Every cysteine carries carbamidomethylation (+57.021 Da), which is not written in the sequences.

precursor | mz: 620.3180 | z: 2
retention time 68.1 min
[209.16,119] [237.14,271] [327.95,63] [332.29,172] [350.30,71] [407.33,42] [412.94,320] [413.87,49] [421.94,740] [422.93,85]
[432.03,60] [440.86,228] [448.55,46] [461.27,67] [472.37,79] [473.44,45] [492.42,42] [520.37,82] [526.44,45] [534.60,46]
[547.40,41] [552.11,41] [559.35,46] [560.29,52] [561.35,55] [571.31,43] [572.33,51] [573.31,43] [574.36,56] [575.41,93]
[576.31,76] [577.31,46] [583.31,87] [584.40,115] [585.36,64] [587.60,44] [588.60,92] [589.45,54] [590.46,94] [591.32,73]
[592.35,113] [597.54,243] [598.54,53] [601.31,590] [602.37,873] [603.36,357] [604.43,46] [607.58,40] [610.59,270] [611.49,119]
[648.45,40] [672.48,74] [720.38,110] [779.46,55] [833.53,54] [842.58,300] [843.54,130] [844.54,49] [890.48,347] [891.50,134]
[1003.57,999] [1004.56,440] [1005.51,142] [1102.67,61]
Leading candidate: HVIGLQMGS[Formyl]NR
Conf.: 85%
Modified residues: formylation on S9
Error: +2.0 ppm
Matched intensity: 34%
Bonds covered: 7 of 10
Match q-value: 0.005
Protein: Transgelin (TAGLN, Q01995)
Taxon: Homo sapiens
Precursor neutral mass: 1238.621 Da
Order not shown by the fragments: G8-R11
Annotation: 1003.57 [y9] | 1004.56 [y9 isotope] | 890.48 [y8] | 237.14 [b2] | 332.29 [b3-H2O] | 891.50 [y8 isotope] | 209.16 [a2] | 592.35 [y5] | 720.38 [y6] | 520.37 [b5] | 350.30 [b3] | 461.27 [y4] | 1102.67 [y10] | 574.36 [y5-H2O] | 779.46 [b7] | 833.53 [y7] | 407.33 [b4] | 492.42 [a5] | 648.45 [b6]

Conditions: The biological source of the sample is Homo sapiens. The study compares the proteome of ruptured (ulcerated) regions of human carotid atherosclerotic plaques with stable plaque tissue from the same specimens, using the PROTOMAP approach. Sample details: material: carotid atherosclerotic plaque tissue; clinical group: carotid atherosclerosis; method: SDS-PAGE in-gel tryptic digest, label-free LC-MS/MS; fraction: gel band 20. Cleavage enzyme: trypsin. Fragmentation | CID. Expect fragment mass errors of up to 0.5 m/z.